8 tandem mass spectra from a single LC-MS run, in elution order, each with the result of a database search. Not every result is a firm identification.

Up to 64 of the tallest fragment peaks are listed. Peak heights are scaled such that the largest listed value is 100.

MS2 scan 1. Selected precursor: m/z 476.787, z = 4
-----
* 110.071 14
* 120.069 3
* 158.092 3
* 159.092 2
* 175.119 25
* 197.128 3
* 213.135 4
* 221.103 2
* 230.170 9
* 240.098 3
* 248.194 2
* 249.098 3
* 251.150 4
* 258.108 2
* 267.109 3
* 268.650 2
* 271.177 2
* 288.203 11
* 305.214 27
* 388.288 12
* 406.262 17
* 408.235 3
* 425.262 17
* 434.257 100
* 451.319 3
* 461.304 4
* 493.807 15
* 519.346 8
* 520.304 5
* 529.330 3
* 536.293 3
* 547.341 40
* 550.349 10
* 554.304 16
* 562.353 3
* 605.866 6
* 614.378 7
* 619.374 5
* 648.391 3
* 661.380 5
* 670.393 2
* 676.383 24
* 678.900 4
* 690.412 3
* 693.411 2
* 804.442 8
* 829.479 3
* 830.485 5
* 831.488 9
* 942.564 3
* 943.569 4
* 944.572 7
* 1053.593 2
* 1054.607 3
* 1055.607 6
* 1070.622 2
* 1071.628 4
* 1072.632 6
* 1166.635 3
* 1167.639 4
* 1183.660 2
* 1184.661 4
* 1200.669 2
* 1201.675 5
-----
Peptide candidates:
1. [TMTpro]-EIEQLK[TMTpro]EHLR selected as M+1 0.99
Modifications: a TMTpro tag on the N-terminus and a TMTpro tag on K6
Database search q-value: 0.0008
Peak annotations: 434.257 -> b(1)+ | 547.341 -> b(2)+ | 305.214 -> cleaved tag | 175.119 -> y(1)+ | 676.383 -> b(3)+ | 425.262 -> y(3)+ | 406.262 -> a(1)+ | 554.304 -> y(4)+ | 493.807 -> y(5)++ | 110.071 -> imm. H | 288.203 -> y(2)+ | 550.349 -> y(6)++ | 519.346 -> a(2)+ | 804.442 -> b(4)+ | 614.378 -> y(7)++ | 605.866 -> y(7)-NH3++ | 678.900 -> y(8)++ | 251.150 -> HL internal | 213.135 -> y(3)++ | 249.098 -> EH-H2O internal | 408.235 -> y(3)-NH3+ | 240.098 -> EQ-H2O internal | 536.293 -> y(4)-H2O+ | 158.092 -> y(1)-NH3+ | 562.353 -> K[TMTpro]E internal | 648.391 -> a(3)+ | 267.109 -> EH internal | 529.330 -> b(2)-H2O+ | 268.650 -> y(4)-H2O++ | 271.177 -> y(2)-NH3+ | 670.393 -> y(8)-NH3++ | 258.108 -> EQ internal

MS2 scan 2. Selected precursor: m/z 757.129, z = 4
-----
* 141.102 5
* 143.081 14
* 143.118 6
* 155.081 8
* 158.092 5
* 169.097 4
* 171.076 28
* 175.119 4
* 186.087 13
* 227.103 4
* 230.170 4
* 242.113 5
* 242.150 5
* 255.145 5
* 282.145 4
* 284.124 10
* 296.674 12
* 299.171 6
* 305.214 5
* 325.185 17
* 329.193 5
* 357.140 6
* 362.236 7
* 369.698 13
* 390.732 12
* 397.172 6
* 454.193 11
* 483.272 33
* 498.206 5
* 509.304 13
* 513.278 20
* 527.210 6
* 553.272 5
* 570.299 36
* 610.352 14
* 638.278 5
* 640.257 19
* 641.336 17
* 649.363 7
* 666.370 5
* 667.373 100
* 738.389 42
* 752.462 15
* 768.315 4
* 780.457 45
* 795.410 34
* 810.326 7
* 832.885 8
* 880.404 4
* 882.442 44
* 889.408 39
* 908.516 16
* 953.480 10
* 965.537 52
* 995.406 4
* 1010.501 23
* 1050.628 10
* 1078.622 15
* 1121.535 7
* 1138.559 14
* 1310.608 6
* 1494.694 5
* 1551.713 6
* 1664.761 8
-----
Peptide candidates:
1. [TMTpro]-GFTGLQGLP[Oxidation]GP[Oxidation]P[Oxidation]GPSGDQGASGPAGPSGPR 0.70
2. something unlisted 0.30
Peak annotations: 667.373 -> b(4)+ | 965.537 -> b(7)+ | 780.457 -> b(5)+ | 882.442 -> y(10)+ | 738.389 -> y(8)+ | 889.408 -> y(20)++ | 570.299 -> y(6)+ | 795.410 -> y(9)+ | 171.076 -> P[Oxidation]G internal | 1010.501 -> y(12)+ | 513.278 -> y(5)+ | 641.336 -> y(7)+ | 908.516 -> b(6)+ | 752.462 -> a(5)+ | 1078.622 -> b(8)+ | 610.352 -> b(3)+ | 1138.559 -> y(13)+ | 143.081 -> P[Oxidation]G-CO internal | 509.304 -> b(2)+ | 186.087 -> QG internal | 369.698 -> y(8)++ | 454.193 -> P[Oxidation]GP[Oxidation]P[Oxidation]G internal | 284.124 -> P[Oxidation]GP[Oxidation] internal | 953.480 -> y(11)+ | 1050.628 -> a(8)+ | 832.885 -> y(19)++ | 155.081 -> GP internal | 1664.761 -> y(19)+ | 362.236 -> b(1)+ | 649.363 -> b(4)-H2O+ | 1121.535 -> y(13)-NH3+ | 357.140 -> PSGD internal | 1310.608 -> y(15)+ | 299.171 -> GLQ internal | 397.172 -> P[Oxidation]GP[Oxidation]P[Oxidation] internal | 527.210 -> P[Oxidation]GPSGD internal | 1551.713 -> y(18)+ | 242.113 -> GPS internal | 329.193 -> y(3)+ | 1494.694 -> y(17)+ | 158.092 -> y(1)-NH3+ | 553.272 -> y(6)-NH3+ | 305.214 -> cleaved tag | 242.150 -> LQ internal | 255.145 -> y(2)-NH3+ | 141.102 -> PA-CO internal | 227.103 -> P[Oxidation]P[Oxidation] internal | 880.404 -> y(20)-H2O++ | 169.097 -> PA internal | 175.119 -> y(1)+

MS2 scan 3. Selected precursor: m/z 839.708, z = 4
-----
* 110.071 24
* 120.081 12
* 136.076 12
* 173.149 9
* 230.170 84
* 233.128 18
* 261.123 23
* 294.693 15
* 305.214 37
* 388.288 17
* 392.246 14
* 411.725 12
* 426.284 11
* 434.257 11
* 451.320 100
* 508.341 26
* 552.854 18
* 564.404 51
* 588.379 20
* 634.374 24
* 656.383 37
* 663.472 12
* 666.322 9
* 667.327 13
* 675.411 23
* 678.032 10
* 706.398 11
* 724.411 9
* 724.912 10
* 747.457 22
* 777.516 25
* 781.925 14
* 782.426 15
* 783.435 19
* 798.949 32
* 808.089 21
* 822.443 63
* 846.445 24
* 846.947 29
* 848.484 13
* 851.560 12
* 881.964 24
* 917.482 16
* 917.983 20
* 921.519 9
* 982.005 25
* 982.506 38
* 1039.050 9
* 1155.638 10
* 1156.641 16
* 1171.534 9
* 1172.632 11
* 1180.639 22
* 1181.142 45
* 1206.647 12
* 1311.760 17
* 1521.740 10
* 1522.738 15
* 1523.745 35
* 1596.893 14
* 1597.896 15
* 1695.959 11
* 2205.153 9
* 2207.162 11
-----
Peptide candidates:
1. [TMTpro]-K[TMTpro]NPGVGNGDDEAAELM[Oxidation]QQVNVLK[TMTpro] selected as M+1 0.95
Modifications: a TMTpro tag on the N-terminus, a TMTpro tag on K1, oxidation on M16 and a TMTpro tag on K23
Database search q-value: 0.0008
Peak annotations: 451.320 -> y(1)+ | 564.404 -> y(2)+ | 982.506 -> b(14)++ iso1 | 305.214 -> cleaved tag | 846.947 -> b(11)++ iso1 | 777.516 -> y(4)+ | 982.005 -> b(14)++ | 881.964 -> b(12)++ | 846.445 -> b(11)++ | 917.983 -> b(13)++ iso1 | 552.854 -> b(5)++ | 917.482 -> b(13)++ | 782.426 -> b(10)++ iso1 | 781.925 -> b(10)++ | 851.560 -> b(2)+ | 663.472 -> y(3)+ | 426.284 -> b(2)++ | 724.912 -> b(9)++ iso1 | 724.411 -> b(9)++

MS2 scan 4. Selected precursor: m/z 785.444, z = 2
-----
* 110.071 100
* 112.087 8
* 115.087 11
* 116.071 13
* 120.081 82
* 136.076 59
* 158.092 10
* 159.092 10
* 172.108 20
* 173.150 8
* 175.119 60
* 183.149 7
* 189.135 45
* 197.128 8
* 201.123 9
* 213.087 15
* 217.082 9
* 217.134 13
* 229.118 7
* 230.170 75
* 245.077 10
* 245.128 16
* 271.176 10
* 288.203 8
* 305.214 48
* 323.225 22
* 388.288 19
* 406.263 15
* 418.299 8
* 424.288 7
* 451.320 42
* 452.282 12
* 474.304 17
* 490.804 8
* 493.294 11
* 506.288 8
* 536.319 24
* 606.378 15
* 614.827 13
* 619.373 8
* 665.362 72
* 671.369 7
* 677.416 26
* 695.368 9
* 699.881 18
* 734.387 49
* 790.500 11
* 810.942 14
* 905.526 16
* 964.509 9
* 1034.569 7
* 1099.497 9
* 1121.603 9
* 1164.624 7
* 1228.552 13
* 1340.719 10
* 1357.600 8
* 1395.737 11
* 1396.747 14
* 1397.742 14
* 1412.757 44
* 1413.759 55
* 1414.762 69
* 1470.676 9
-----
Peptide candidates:
1. [TMTpro]-TSLALDESLFR[Methyl] 0.85
2. something unlisted 0.15
Modifications: a TMTpro tag on the N-terminus and methylation on R11
Peak annotations: 120.081 -> imm. F | 665.362 -> y(5)+ | 305.214 -> cleaved tag | 189.135 -> y(1)+ | 677.416 -> b(4)+ | 536.319 -> y(4)+ | 172.108 -> y(1)-NH3+ | 905.526 -> b(6)+ | 606.378 -> b(3)+ | 406.263 -> b(1)+ | 790.500 -> b(5)+ | 493.294 -> b(2)+ | 964.509 -> y(8)+ | 1121.603 -> b(8)+ | 1164.624 -> y(10)+ | 1034.569 -> b(7)+

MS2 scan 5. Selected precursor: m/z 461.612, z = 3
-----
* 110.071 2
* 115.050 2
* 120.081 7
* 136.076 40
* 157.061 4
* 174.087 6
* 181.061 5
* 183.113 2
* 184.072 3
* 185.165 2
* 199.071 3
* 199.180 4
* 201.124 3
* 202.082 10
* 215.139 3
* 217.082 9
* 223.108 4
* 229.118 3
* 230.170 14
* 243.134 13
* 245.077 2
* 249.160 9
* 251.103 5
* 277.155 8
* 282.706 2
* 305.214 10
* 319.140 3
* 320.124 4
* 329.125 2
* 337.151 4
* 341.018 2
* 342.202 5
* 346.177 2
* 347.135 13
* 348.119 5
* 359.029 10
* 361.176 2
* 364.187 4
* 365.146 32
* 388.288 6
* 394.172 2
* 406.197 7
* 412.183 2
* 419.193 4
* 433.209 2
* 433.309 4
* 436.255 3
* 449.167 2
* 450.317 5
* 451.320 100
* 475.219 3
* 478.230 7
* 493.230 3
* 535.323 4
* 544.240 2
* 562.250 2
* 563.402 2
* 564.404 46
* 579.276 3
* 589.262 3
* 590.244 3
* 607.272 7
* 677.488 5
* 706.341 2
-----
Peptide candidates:
1. NSYLEVLLK[TMTpro] 0.99
Modifications: a TMTpro tag on K9
Peak annotations: 451.320 -> y(1)+ | 564.404 -> y(2)+ | 136.076 -> imm. Y | 365.146 -> b(3)+ | 243.134 -> LE internal | 347.135 -> b(3)-H2O+ | 202.082 -> b(2)+ | 305.214 -> cleaved tag | 249.160 -> YL-CO internal | 277.155 -> YL internal | 478.230 -> b(4)+ | 607.272 -> b(5)+ | 406.197 -> YLE internal | 174.087 -> a(2)+ | 677.488 -> y(3)+ | 251.103 -> SY internal | 342.202 -> LEV internal | 348.119 -> b(3)-NH3+ | 433.309 -> y(1)-H2O+ | 364.187 -> SYL internal | 223.108 -> SY-CO internal | 337.151 -> a(3)+ | 589.262 -> b(5)-H2O+ | 201.124 -> EV-CO internal | 229.118 -> EV internal | 590.244 -> b(5)-NH3+ | 215.139 -> LE-CO internal | 493.230 -> SYLE internal | 184.072 -> b(2)-H2O+ | 579.276 -> a(5)+ | 346.177 -> SYL-H2O internal | 282.706 -> y(2)++ | 706.341 -> b(6)+

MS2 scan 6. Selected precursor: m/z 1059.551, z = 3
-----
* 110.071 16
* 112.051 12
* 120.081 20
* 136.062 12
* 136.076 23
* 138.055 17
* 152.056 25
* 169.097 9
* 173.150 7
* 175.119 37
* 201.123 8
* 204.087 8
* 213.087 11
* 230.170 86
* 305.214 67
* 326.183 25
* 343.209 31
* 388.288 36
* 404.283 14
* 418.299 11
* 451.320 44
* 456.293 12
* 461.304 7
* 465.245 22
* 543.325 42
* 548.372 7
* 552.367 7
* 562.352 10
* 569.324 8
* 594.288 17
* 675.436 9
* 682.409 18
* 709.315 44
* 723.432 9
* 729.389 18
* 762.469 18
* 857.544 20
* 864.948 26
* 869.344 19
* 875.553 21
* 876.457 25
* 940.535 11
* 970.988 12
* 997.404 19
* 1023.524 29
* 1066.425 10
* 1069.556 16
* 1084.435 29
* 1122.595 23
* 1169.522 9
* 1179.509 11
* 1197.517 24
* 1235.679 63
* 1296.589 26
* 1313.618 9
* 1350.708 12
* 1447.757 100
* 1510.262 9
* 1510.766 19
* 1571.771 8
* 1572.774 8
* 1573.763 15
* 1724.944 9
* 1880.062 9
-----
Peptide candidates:
1. [TMTpro]-C[Carbamidomethyl]EDC[Carbamidomethyl]QSLVK[TMTpro]PDIVFFGESLPAR selected as M+1 0.99
Modifications: a TMTpro tag on the N-terminus, carbamidomethylation on C1, carbamidomethylation on C4 and a TMTpro tag on K9
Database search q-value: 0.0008
Peak annotations: 1447.757 -> y(13)+ | 305.214 -> cleaved tag | 1235.679 -> y(11)+ | 709.315 -> b(3)+ | 543.325 -> y(5)+ | 175.119 -> y(1)+ | 343.209 -> y(3)+ | 1084.435 -> b(6)+ | 1023.524 -> y(9)+ | 1296.589 -> b(8)+ | 864.948 -> b(9)++ | 326.183 -> y(3)-NH3+ | 876.457 -> y(8)+ | 1197.517 -> b(7)+ | 1122.595 -> y(10)+ | 465.245 -> b(1)+ | 120.081 -> imm. F | 997.404 -> b(5)+ | 869.344 -> b(4)+ | 729.389 -> y(7)+ | 594.288 -> b(2)+ | 970.988 -> b(11)++ | 1350.708 -> y(12)+ | 456.293 -> y(4)+ | 1179.509 -> b(7)-H2O+ | 940.535 -> y(14)++ | 213.087 -> PD internal | 1066.425 -> b(6)-H2O+ | 1169.522 -> a(7)+ | 1880.062 -> y(14)+ | 169.097 -> PA internal | 201.123 -> SL internal

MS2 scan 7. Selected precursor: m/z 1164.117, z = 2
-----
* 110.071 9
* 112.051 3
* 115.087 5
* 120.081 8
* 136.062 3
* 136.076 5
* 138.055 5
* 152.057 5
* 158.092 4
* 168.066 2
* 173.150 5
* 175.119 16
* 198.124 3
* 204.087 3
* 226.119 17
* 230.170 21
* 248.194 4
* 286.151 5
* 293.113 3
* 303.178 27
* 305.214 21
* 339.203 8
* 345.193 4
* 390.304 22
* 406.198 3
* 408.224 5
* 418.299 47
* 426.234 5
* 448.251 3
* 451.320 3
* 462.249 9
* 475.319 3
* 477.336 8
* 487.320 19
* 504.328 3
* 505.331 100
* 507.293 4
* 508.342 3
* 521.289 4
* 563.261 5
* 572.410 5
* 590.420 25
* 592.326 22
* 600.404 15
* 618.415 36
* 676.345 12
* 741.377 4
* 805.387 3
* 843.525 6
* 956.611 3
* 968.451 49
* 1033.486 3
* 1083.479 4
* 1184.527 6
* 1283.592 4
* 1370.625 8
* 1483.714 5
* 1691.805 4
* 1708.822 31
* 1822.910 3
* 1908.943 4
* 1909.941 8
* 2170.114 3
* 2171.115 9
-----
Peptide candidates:
1. [TMTpro]-LSIPQLSVTDYEIMEQR selected as M+1 0.99
Modifications: a TMTpro tag on the N-terminus
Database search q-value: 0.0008
Peak annotations: 505.331 -> b(2)+ | 968.451 -> y(7)+ | 418.299 -> b(1)+ | 618.415 -> b(3)+ | 1708.822 -> y(14)+ | 303.178 -> y(2)+ | 590.420 -> a(3)+ | 390.304 -> a(1)+ | 305.214 -> cleaved tag | 487.320 -> b(2)-H2O+ | 226.119 -> PQ internal | 175.119 -> y(1)+ | 600.404 -> b(3)-H2O+ | 676.345 -> y(5)+ | 339.203 -> IPQ internal | 1370.625 -> y(11)+ | 477.336 -> a(2)+ | 1909.941 -> y(16)+ iso1 | 843.525 -> b(5)+ | 1184.527 -> y(9)+ | 136.076 -> imm. Y | 426.234 -> SIPQ internal | 563.261 -> y(4)+ | 1483.714 -> y(12)+ | 286.151 -> y(2)-NH3+ | 1083.479 -> y(8)+ | 1691.805 -> y(14)-NH3+ | 1283.592 -> y(10)+ | 158.092 -> y(1)-NH3+ | 1908.943 -> y(16)+ | 805.387 -> y(6)+ | 198.124 -> PQ-CO internal | 293.113 -> YE internal | 956.611 -> b(6)+ | 406.198 -> YEI internal

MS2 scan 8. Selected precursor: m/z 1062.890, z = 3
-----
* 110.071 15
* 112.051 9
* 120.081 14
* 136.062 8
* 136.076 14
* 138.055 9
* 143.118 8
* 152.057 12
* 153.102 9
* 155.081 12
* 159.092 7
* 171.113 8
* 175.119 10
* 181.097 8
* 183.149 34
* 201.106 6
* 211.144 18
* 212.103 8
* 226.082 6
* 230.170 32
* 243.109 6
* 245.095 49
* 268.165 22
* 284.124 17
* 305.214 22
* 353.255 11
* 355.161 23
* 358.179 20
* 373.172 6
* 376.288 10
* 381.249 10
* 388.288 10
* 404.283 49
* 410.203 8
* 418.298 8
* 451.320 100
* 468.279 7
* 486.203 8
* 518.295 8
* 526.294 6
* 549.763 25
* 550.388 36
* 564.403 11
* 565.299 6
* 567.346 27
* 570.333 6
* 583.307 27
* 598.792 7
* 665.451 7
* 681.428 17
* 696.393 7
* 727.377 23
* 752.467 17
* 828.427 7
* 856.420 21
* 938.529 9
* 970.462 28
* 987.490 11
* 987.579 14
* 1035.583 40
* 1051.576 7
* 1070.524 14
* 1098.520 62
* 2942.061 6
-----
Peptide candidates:
1. [TMTpro]-VYC[Carbamidomethyl]ENQPM[Oxidation]LPIGLSDIPGEAMVK[TMTpro] selected as M+1 0.55
2. [TMTpro]-VYC[Carbamidomethyl]ENQPMLPIGLSDIP[Oxidation]GEAMVK[TMTpro] selected as M+1 0.15
3. [TMTpro]-VYC[Carbamidomethyl]ENQP[Oxidation]MLPIGLSDIPGEAMVK[TMTpro] selected as M+1 0.15
4. [TMTpro]-VYC[Carbamidomethyl]ENQPMLP[Oxidation]IGLSDIPGEAMVK[TMTpro] selected as M+1 0.15
Peak annotations (best match): 451.320 -> y(1)+ | 1098.520 -> b(6)+ | 245.095 -> PM[Oxidation] internal | 404.283 -> b(1)+ | 1035.583 -> y(7)+ | 550.388 -> y(2)+ | 183.149 -> LP-CO internal | 970.462 -> b(5)+ | 583.307 -> PIGLSD internal | 567.346 -> b(2)+ | 355.161 -> PGEA internal | 727.377 -> b(3)+ | 305.214 -> cleaved tag | 268.165 -> PIG internal | 856.420 -> b(4)+ | 358.179 -> PM[Oxidation]L internal | 211.144 -> LP internal | 752.467 -> y(4)+ | 284.124 -> PGE internal | 681.428 -> y(3)+ | 136.076 -> imm. Y | 1070.524 -> a(6)+ | 155.081 -> PG internal | 376.288 -> a(1)+ | 381.249 -> LPIG internal | 938.529 -> y(6)+ | 486.203 -> PGEAM internal | 518.295 -> y(7)++ | 171.113 -> IG internal | 143.118 -> IG-CO internal | 828.427 -> a(4)+ | 468.279 -> PIGLS internal | 243.109 -> NQ internal | 373.172 -> GLSD internal

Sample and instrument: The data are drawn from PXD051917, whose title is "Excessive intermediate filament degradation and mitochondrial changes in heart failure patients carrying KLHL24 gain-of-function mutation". Material from Homo sapiens was analysed. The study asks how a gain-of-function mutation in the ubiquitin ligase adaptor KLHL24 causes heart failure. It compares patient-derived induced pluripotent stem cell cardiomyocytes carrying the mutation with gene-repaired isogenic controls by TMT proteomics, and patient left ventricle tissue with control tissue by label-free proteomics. Digest: trypsin. Spectra from Orbitrap Exploris 480, fragmentation method HCD.